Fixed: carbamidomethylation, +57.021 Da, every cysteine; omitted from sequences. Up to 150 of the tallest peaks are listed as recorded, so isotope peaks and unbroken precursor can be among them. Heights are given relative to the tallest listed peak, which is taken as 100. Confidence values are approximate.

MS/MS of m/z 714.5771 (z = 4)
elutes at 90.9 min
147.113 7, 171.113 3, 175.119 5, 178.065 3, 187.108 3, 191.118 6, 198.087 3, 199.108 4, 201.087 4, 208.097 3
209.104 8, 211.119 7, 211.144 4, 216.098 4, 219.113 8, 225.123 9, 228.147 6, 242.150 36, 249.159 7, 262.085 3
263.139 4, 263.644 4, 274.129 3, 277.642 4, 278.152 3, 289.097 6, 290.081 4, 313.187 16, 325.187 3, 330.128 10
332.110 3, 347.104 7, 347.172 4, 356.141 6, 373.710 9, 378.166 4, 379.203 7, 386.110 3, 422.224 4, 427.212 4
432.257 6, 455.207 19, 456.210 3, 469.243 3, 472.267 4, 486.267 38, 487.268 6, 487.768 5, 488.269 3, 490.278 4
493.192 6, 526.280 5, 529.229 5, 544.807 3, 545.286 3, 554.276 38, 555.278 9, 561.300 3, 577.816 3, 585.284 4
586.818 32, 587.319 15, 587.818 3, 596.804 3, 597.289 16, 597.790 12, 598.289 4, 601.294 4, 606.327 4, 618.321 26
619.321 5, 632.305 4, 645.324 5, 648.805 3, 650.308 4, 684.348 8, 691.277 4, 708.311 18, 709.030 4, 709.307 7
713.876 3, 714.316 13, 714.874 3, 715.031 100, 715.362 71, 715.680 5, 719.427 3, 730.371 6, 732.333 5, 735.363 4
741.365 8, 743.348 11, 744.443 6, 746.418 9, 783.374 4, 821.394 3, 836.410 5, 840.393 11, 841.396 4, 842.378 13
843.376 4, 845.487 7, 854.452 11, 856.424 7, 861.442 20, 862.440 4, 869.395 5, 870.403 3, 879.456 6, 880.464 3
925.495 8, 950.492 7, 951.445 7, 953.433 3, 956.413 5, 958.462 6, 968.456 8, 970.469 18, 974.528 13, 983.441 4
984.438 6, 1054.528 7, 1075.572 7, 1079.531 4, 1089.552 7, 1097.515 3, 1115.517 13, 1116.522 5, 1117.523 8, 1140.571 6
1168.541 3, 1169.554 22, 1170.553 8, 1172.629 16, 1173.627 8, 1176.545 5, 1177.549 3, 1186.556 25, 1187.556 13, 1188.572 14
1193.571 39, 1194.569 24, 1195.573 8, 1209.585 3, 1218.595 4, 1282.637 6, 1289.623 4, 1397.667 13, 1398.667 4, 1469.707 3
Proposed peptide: HAM[Oxidation]VVCQNTDDVYIPLNHMDPNQK, secure, 99%
Molecular formula: C120H187N35O40S3 | Precursor error: -1.5 ppm | Intensity explained: 28% | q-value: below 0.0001 | Order not fixed by the main ion series: H1-A2, C6-N8, D10-V12, Y13-I14, P15-L16, P21-Q23
Ions assigned: y10 1193.571; b5 554.276; y4 486.267; y10 13C 1194.569; b4 455.207; internal-PLNHMD 708.311; y10^2+ 597.289; y10^2+ 13C 597.790; internal-DDV 330.128; b5 13C 555.278; y10 13C2 1195.573; b2 209.104; internal-PLNHMD 13C 709.307; y1 147.113; y4 13C 487.268; b3 356.141; internal-DDVY 493.192; y6 732.333; y10-17 1176.545; b8 956.413; a5 526.280; b9^2+ 529.229; y7 869.395; y11-17^2+ 645.324; a4 427.212; b5-64 490.278; y12^2+ 735.363; y11-17 1289.623; internal-DVY 378.166; y5 601.294; b5^2+ 277.642; b6-64 650.308; y10^2+ 13C2 598.289; y8 983.441; y4-17 469.243; internal-PLN 325.187; b4 13C 456.210; y10-17 13C 1177.549; y12 1469.707; internal-TDD 332.110; y4 13C2 488.269; y7 13C 870.403
Probable second peptide in the scan: ARPFPDGLAEDIDKGEVSAR (3+, m/z 715.03): y1 175.119; b2 228.147; y4 432.257; b4 472.267; y5 561.300; y6 618.321; b6 684.348; b7 741.365; y7 746.418; b8 854.452; y8 861.442; b9 925.495; y9 974.528; b10 1054.528; y10 1089.552; b11 1169.554; y11 1218.595; b12 1282.637; b13 1397.667

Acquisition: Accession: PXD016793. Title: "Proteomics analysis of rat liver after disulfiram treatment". The sample analysed here came from Rattus norvegicus. Experimental condition: strain: Sprague-Dawley; material: liver; treatment: none (standard diet alone); dose: 0 mg/kg body weight; medium: standard diet; time: 12 weeks. Proteins were proteolysed with trypsin. Instrument = Q Exactive; fragmentation = HCD.